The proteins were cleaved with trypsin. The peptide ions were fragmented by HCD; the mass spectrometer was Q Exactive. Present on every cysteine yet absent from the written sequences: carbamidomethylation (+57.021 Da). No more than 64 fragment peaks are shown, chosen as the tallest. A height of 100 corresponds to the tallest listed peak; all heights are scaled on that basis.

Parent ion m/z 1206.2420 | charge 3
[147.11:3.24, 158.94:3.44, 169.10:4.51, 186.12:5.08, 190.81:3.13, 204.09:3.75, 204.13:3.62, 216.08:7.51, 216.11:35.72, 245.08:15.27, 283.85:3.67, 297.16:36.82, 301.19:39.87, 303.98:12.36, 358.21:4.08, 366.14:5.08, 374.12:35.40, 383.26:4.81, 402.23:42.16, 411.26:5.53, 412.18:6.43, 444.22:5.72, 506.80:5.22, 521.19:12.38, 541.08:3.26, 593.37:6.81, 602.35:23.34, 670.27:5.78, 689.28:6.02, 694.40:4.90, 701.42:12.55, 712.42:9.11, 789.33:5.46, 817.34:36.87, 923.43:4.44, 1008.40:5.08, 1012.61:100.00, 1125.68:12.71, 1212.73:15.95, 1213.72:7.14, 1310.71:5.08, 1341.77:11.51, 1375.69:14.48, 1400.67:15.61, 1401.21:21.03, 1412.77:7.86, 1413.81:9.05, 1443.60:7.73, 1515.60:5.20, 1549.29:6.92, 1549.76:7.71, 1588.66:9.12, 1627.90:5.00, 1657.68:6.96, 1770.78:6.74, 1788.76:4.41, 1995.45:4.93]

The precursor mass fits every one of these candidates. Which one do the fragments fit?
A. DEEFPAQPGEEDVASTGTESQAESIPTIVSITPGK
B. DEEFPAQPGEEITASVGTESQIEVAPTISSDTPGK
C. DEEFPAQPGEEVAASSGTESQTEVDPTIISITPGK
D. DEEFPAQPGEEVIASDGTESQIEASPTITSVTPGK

The answer is A. Matched b and y ions per candidate: 19 for A, 10 for B, 11 for C and 10 for D.

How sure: firm
Assigned peaks: y1 = 147.11, internal-PA = 169.10, y2-H2O = 186.12, y2 = 204.13, b2 = 245.08, internal-PAQ = 297.16, y3 = 301.19, b3 = 374.12, y4 = 402.23, internal-PTIV = 411.26, internal-FPAQ = 444.22, y10^2+ = 506.80, b4 = 521.19, y6 = 602.35, b6 = 689.28, y7 = 701.42, b7 = 817.34, y10 = 1012.61, y11 = 1125.68, y12 = 1212.73, y13 = 1341.77, y28^2+ = 1400.67, b13 = 1443.60, y16 = 1627.90